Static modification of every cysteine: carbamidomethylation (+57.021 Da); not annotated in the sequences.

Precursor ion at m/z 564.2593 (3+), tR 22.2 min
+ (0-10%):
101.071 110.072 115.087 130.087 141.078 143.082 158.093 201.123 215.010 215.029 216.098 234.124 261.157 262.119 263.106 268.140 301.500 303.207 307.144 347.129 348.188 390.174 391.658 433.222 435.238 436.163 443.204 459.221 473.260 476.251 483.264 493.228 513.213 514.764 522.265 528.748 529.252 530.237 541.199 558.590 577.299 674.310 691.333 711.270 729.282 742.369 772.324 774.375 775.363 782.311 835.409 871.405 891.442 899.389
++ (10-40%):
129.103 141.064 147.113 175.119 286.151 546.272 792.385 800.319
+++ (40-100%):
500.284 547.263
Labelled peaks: 147.113 = y1+ +K, 261.157 = y2+ +N, 348.188 = y3+ +S, 476.251 = y4+ +Q, 577.299 = y5+ +T, 691.333 = y6+ +N, 792.385 = y7+ +T, 891.442 = y8+ +V, 541.199 = b5+, 729.282 = b7+ +ST, 800.319 = b8+ +A, 899.389 = b9+ +V, 129.103 = y1-H2O+, 130.087 = y1-NH3+, 459.221 = y4-NH3+, 674.310 = y6-NH3+, 774.375 = y7-H2O+, 775.363 = y7-NH3+, 436.163 = b4-H2O+, 711.270 = b7-H2O+, 782.311 = b8-H2O+, 391.658 = b8-H2O++, 772.324 = a8+, 558.590 = parent-NH3+++, 101.071 = Q immonium, 110.072 = H immonium
Ranking:
* SDNHSSTAVTNTQSNK - high
Mods: none
Molecular formula: C65H107N23O30
Precursor mass error: +0.4 ppm
Intensity explained: 31%
Bond coverage: 10 of 15
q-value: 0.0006
Species: Gallus gallus
Order taken from the database: S1-S5, S6-T7

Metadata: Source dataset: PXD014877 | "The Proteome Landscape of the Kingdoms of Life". Protease used: trypsin. Instrument: Q Exactive (fragmentation by HCD).